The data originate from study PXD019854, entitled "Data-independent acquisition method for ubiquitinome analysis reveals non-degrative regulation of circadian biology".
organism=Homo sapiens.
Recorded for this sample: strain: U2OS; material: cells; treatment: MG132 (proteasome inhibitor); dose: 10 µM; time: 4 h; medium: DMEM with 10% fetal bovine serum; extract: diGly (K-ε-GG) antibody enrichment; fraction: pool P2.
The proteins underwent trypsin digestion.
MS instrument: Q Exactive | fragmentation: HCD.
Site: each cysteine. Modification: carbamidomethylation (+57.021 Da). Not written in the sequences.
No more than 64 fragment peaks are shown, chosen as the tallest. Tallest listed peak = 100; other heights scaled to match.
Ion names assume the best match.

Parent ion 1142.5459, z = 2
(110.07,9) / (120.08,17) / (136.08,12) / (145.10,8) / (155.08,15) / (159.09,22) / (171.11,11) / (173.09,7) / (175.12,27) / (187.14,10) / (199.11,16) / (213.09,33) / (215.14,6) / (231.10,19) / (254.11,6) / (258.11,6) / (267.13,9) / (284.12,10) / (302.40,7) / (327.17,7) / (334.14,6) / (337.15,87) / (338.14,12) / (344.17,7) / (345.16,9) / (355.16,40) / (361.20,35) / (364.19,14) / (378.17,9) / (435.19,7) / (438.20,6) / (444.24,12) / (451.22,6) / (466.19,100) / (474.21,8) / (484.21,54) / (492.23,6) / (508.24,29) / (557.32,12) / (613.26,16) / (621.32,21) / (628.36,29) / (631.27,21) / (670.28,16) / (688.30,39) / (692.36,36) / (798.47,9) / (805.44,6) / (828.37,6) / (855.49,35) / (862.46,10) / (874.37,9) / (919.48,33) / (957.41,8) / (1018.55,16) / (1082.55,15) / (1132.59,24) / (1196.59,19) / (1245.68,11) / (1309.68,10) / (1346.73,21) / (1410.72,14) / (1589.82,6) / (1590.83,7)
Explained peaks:
175.12 y1 +R
361.20 y2 +W
508.24 y3 +M(+15.99)
621.32 y4 +L
692.36 y5 +A
805.44 y6 +I
862.46 y7 +G
919.48 y8 +G
1082.55 y9 +Y
1196.59 y10 +N
1309.68 y11 +L
1410.72 y12 +T
254.11 b3 +(-17.03)-QAA
355.16 b4 +T
484.21 b5 +E
631.27 b6 +F
688.30 b7 +G
874.37 b8 +W
344.17 y2-NH3
444.24 y3-CH4SO
557.32 y4-CH4SO
628.36 y5-CH4SO
798.47 y7-CH4SO
855.49 y8-CH4SO
1018.55 y9-CH4SO
1132.59 y10-CH4SO
1245.68 y11-CH4SO
1346.73 y12-CH4SO
1589.82 y14-CH4SO
337.15 b4-H2O
338.14 b4-NH3
466.19 b5-H2O
613.26 b6-H2O
670.28 b7-H2O
957.41 b9-H2O
155.08 a2
327.17 a4
145.10 int. AT-CO
171.11 int. GI
173.09 int. AT
187.14 int. TL-CO
213.09 int. TE-H2O
215.14 int. TL
231.10 int. TE
334.14 int. EFG
345.16 int. GWT
378.17 int. TEF
435.19 int. TEFG
492.23 int. FGWT
120.08 imm(F)
136.08 imm(Y)
159.09 imm(W)
1590.83 y14-CH4SO iso1
Putative peptide: (-17.03)-QAATEFGWTLNYGGIALM(+15.99)WR (99%)
Elemental formula: C106H150N26O29S; Calculated monoisotopic mass: 2283.0783 Da; Intensity explained: 92%; Bonds covered: 17 of 19; Protein match: 6-phosphogluconate dehydrogenase, decarboxylating (PGD, P52209); Precursor neutral mass: 2283.077 Da; Stretches of unproven order: Q1-A3